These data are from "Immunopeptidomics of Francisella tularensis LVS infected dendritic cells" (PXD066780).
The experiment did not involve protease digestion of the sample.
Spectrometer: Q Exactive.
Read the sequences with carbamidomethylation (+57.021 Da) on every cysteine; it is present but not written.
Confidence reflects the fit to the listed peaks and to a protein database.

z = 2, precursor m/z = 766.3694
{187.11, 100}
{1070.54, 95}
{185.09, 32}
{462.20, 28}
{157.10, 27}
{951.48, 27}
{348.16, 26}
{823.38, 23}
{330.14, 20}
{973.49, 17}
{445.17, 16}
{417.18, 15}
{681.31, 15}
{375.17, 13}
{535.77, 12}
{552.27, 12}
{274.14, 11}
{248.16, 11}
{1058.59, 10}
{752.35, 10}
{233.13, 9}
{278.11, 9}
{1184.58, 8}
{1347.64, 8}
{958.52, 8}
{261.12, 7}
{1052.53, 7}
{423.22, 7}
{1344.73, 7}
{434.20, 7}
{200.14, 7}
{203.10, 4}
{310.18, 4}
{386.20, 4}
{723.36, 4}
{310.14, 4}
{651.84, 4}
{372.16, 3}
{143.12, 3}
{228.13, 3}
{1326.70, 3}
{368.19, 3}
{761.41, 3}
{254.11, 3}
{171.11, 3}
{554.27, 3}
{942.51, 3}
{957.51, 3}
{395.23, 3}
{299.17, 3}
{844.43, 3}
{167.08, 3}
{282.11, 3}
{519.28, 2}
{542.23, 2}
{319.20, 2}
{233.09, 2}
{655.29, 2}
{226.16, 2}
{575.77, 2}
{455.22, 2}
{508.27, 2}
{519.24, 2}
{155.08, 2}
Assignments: {"y2 +KT": 248.16, "y3 +A": 319.20, "y5 +EA": 519.28, "y7 +LE": 761.41, "y9 +PD": 973.49, "y10 +P": 1070.54, "y10++": 535.77, "y11 +N": 1184.58, "y12 +Y": 1347.64, "b2 +SP": 185.09, "b3 +Y": 348.16, "b4 +N": 462.20, "y10-H2O": 1052.53, "b2-H2O": 167.08, "b3-H2O": 330.14, "b4-NH3": 445.17, "b5-NH3": 542.23, "a2": 157.10, "a4": 434.20, "AK internal": 200.14, "PY-CO internal": 233.13, "PY internal": 261.12, "YN internal": 278.11, "PPD internal": 310.14, "PYN internal": 375.17, "PPDL internal": 423.22, "PDLE internal": 455.22, "PPDLE internal": 552.27, "PDLEEA internal": 655.29, "PPDLEE internal": 681.31}
Rank 1: SPYNPPDLEEAAKT
Confidence: near certain
Modifications: none
Theoretical neutral mass: 1530.7202 Da
Precursor error: +2.6 ppm
Neutral mass: 1530.724 Da